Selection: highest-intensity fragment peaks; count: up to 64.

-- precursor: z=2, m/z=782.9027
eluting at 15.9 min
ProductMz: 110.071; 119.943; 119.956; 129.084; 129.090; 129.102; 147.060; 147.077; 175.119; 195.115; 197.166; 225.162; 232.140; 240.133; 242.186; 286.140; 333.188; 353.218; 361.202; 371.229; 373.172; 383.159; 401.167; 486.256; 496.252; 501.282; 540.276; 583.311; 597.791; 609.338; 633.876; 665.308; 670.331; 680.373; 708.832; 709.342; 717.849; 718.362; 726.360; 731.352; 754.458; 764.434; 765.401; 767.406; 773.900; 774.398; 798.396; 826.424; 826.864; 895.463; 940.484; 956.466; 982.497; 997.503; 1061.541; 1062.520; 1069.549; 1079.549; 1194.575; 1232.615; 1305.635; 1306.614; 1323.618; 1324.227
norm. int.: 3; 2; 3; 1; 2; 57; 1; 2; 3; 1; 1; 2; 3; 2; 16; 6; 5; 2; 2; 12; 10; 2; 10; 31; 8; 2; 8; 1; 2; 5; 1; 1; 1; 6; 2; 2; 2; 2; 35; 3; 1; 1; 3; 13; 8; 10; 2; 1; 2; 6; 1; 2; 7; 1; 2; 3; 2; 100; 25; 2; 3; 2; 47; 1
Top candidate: IKEDPSQSALYTGR
Match confidence: 0.99
Calculated mass: 1563.7893 Da | Precursor mass error: +1.0 ppm | Share of listed intensity explained: 75% | Cleavages seen: 13 of 13 | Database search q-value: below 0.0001 | Source protein: Malate dehydrogenase (Oxaloacetate-decarboxylating) (NADP(+)) (Amuc_2106, B2UPN7) | Residues: 50-63 | Taxon: Akkermansia muciniphila | Observed mass: 1563.791 Da | Residues whose order the peaks leave open: none
Matched peaks: 175.119 y1 +R | 232.140 y2 +G | 333.188 y3 +T | 496.252 y4 +Y | 609.338 y5 +L | 680.373 y6 +A | 767.406 y7 +S | 895.463 y8 +Q | 982.497 y9 +S | 1079.549 y10 +P | 540.276 y10^2 | 1194.575 y11 +D | 597.791 y11^2 | 1323.618 y12 +E | 726.360 y13^2 +K | 242.186 b2 +IK | 371.229 b3 +E | 486.256 b4 +D | 583.311 b5 +P | 798.396 b7 +SQ | 956.466 b9 +SA | 1069.549 b10 +L | 1232.615 b11 +Y | 1061.541 y10-18 | 1062.520 y10-17 | 717.849 y13-17^2 | 225.162 b2-17 | 353.218 b3-18 | 773.900 parent-18^2 | 373.172 int. KED | 774.398 parent-18^2 iso1

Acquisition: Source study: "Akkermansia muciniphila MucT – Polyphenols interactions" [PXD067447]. Sample origin: Akkermansia muciniphila ATCC BAA-835. The sample: strain: MucT (ATCC BAA-835); material: cells; medium: basal medium; treatment: vehicle control; time: 21 h. The proteins were cleaved with trypsin. The instrument was Orbitrap Exploris 480, and the fragmentation method was HCD.